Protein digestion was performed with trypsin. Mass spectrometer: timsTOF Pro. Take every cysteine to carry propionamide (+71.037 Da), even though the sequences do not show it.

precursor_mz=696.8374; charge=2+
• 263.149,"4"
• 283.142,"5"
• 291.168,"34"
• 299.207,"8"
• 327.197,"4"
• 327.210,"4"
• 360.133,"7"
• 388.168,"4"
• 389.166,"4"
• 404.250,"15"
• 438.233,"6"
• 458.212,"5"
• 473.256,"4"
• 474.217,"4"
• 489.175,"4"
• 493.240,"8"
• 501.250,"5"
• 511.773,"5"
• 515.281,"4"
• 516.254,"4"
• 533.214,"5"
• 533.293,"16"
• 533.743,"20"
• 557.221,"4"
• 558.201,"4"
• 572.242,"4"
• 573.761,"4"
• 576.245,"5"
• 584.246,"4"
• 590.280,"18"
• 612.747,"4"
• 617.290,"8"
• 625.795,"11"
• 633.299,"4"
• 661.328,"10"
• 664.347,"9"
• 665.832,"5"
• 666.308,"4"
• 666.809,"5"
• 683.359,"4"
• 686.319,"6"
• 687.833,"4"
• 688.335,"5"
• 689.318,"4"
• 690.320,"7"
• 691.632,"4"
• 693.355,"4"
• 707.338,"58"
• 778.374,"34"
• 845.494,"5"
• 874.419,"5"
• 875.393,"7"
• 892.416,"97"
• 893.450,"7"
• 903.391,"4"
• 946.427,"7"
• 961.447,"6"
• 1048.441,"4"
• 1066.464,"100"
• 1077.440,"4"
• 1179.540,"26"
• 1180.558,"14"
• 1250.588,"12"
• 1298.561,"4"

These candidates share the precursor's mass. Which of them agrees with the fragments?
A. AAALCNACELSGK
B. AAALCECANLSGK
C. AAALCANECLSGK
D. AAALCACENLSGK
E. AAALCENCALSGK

A fits best.

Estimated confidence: 99%
Fragment assignments:
mz,ion
291.168,y3
299.207,a4
327.197,b4
360.133,CNA internal
404.250,y4
473.256,a5
489.175,NACE internal
501.250,b5
515.281,y5-H2O
533.293,y5
533.743,y9(2+)
590.280,y10(2+)
617.290,y11-NH3(2+)
625.795,y11(2+)
661.328,y12(2+)
686.319,b7
687.833,parent-H2O(2+)
688.335,parent-H2O(2+)+i
689.318,y6-H2O
690.320,y6-NH3
707.338,y6
778.374,y7
874.419,y8-H2O
875.393,y8-NH3
892.416,y8
1048.441,y9-H2O
1066.464,y9
1179.540,y10
1250.588,y11